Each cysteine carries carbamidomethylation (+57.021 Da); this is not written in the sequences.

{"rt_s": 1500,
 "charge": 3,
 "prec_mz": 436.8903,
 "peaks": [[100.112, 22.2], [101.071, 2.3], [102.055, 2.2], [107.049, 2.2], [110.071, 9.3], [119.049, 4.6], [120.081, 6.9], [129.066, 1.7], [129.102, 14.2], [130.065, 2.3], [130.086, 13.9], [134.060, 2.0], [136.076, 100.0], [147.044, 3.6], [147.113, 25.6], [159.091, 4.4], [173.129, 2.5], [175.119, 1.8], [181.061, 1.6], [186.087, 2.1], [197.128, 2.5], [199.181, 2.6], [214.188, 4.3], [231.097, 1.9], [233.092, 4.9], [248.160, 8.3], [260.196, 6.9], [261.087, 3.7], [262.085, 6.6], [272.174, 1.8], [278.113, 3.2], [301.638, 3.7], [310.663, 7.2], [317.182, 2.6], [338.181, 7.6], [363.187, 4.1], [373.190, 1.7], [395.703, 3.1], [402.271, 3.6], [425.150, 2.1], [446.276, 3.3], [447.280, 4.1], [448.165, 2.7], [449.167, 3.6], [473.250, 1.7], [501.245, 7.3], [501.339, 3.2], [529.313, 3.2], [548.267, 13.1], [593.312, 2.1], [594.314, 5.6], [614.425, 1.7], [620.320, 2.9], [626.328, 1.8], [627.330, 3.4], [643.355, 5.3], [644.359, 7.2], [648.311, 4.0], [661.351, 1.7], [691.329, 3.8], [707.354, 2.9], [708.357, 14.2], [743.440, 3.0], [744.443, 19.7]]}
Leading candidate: SLHYFIGQDTK
Match probability: 99%
Next best: none found
Chemical formula: C60H89N15O18; Calculated mass: 1307.6510 Da; Precursor mass error: -1.5 ppm
Marked peaks:
- y(1), 147.113
- y(2), 248.160
- y(3), 363.187
- y(5), 548.267
- y(6), 661.351
- b(3), 338.181
- b(4), 501.245
- b(5), 648.311
- y(1)-H2O, 129.102
- y(1)-NH3, 130.086
- a(2), 173.129
- a(4), 473.250
- a(5), 620.320
- internal GQ, 186.087
- imm. Q, 101.071
- imm. H, 110.071
- imm. F, 120.081
- imm. Y, 136.076

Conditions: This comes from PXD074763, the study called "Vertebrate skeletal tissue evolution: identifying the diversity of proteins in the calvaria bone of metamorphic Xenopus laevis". In terms of species, the sample is from Xenopus laevis. The study characterises the protein composition of calvaria (frontoparietal) bone from metamorphic Xenopus laevis tadpoles, to compare variation between sister proteins produced by gene duplication. Bone matrix proteins were extracted sequentially with guanidine (E1) and then EDTA (E2) and analysed by shotgun proteomics. The proteins were cleaved with trypsin. MS instrument: Q Exactive HF-X | fragmentation: HCD.